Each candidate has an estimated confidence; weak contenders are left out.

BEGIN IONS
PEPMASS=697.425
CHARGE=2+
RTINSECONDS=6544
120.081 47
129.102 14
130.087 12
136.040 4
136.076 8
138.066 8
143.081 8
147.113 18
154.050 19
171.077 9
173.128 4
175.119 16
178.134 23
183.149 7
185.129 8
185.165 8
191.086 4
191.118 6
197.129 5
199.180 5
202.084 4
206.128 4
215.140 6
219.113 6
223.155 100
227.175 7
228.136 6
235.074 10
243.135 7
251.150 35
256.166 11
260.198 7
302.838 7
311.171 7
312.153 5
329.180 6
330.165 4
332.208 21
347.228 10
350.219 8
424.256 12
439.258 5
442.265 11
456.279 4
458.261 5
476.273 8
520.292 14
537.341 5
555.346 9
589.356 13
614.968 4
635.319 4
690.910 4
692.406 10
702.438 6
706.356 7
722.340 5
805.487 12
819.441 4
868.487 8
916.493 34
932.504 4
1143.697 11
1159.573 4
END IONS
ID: HIVQTLIIESLK
Reliability: near certain, 99%
Could also be: none
Elemental formula: C64H112N16O18 | Monoisotopic mass: 1392.8341 Da | Protein: Ribosomal RNA large subunit methyltransferase J (rlmJ, B4EZ76) | Position in protein: 19-30 | Protein's organism: Proteus mirabilis | Stretches of unproven order: H1-I2, Q4-L6
What each peak is:
129.102  y1-H2O+
130.087  y1-NH3+
147.113  y1+
223.155  a2+
251.150  b2+
260.198  y2+
311.171  internal VQT-H2O
312.153  internal IES-H2O
329.180  internal VQT
330.165  internal IES
332.208  b3-H2O+
347.228  y3+
350.219  b3+
442.265  internal IVQT
456.279  internal QTLI
458.261  y4-H2O+
476.273  y4+
589.356  y5+
692.406  b6+
702.438  y6+
805.487  b7+
1143.697  y10+

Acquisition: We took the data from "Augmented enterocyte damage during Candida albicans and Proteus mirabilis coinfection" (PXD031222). The study's record names Candida albicans and Proteus mirabilis HI4320. Sample conditions: strain: HI4320; medium: KBM cell culture medium; treatment: none (unconditioned medium); time: 5 h. The peptides come from proteins digested with trypsin. Recorded on Q Exactive HF.